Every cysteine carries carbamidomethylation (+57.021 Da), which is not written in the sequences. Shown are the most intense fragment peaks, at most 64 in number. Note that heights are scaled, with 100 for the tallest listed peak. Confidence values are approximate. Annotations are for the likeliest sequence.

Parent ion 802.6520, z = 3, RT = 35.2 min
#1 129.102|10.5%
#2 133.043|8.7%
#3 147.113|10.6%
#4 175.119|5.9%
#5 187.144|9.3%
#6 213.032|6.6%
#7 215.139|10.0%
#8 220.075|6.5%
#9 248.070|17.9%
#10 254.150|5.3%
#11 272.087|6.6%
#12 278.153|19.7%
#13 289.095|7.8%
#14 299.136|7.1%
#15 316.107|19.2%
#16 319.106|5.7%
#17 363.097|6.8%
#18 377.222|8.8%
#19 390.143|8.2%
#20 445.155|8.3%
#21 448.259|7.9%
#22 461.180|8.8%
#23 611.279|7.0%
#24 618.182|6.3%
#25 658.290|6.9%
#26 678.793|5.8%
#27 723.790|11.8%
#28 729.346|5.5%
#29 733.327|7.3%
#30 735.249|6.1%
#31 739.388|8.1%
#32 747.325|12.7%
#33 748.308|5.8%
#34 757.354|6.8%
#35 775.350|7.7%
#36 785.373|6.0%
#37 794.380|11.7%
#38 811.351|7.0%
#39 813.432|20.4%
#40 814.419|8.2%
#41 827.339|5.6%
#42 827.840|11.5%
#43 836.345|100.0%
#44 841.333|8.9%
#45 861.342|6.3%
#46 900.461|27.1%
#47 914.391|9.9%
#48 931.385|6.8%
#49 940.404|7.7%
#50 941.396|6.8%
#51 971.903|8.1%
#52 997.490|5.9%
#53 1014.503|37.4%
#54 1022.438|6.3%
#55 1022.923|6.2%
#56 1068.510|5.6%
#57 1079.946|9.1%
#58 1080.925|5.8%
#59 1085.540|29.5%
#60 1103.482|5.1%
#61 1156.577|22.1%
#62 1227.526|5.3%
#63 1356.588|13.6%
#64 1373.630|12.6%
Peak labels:
133.04 immonium C(cam)
220.08 a2
248.07 b2
254.15 int GVP
316.11 y2
363.10 b3
445.16 y3
618.18 b6-H2O
723.79 y12^2
827.34 y15-H2O^2
827.84 y15-NH3^2
836.35 y15^2
861.34 y7
914.39 y17^2
971.90 y18^2
1022.44 y19^2
1079.95 y20^2
Top hit: SCN(deam)TDGVPGAPCRGDISSEEHC 0.90
Mods: deamidation on N3 | Molecular formula: C92H144N30O40S3 | Calculated mass: 2404.9318 Da | Share of listed intensity explained: 34% | Cleavages seen: 9 of 21 | Taxon: Dicentrarchus labrax | Measured neutral mass: 2404.934 Da | Order taken from the database: S1-C2, G6-V7, P8-A10, P11-D15, I16-E19, H21-C22

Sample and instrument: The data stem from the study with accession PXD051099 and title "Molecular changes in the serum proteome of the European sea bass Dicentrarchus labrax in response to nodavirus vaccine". The origin of the sample is Dicentrarchus labrax. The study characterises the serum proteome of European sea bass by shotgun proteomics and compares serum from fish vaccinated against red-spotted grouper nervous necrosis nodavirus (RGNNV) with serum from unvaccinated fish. Enzymatic digestion was performed using trypsin. Note that the instrument was Orbitrap Exploris 480.